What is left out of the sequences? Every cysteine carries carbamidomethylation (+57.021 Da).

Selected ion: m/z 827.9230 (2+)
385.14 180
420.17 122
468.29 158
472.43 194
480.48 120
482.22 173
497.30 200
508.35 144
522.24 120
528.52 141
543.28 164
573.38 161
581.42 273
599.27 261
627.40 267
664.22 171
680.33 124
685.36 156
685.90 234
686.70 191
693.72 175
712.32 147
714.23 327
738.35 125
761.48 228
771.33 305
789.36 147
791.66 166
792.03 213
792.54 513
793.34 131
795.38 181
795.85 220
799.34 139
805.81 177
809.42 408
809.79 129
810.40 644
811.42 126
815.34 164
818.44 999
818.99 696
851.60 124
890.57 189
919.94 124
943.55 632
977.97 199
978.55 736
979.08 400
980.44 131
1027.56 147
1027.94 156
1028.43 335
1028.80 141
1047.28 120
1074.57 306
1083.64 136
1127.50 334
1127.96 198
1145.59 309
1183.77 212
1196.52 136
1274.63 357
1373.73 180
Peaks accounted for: y5 = 543.28 | y9 = 943.55 | y10 = 1074.57 | y11 = 1145.59 | y11++ = 573.38 | y12 = 1274.63 | y13 = 1373.73 | y15++ = 771.33 | b6 = 581.42 | b7 = 712.32 | y6-NH3 = 627.40 | b8-H2O = 809.42 | y4 or y9++ = 472.43 | p-H2O++ = 818.44
ID: IPAVEAMDPSTASPLR, probability 99%
Modified residues: none; Chemical formula: C71H119N19O24S; Calculated mass: 1653.8396 Da; Backbone bonds with an ion: 7 of 15; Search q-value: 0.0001; From protein: NAD(P)(+)--arginine ADP-ribosyltransferase (AB1Y20_023064, A0AB34JG02); Measured neutral mass: 1653.831 Da

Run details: The sample was sourced from Prymnesium parvum. Sample conditions: strain: 12B1; material: lyophilized cell pellet; extract: tryptic peptides (urea/SDS lysate). The protease here was trypsin. Instrument: Orbitrap Fusion, CID. Fragments were measured at unit resolution, so match them within 0.5 m/z.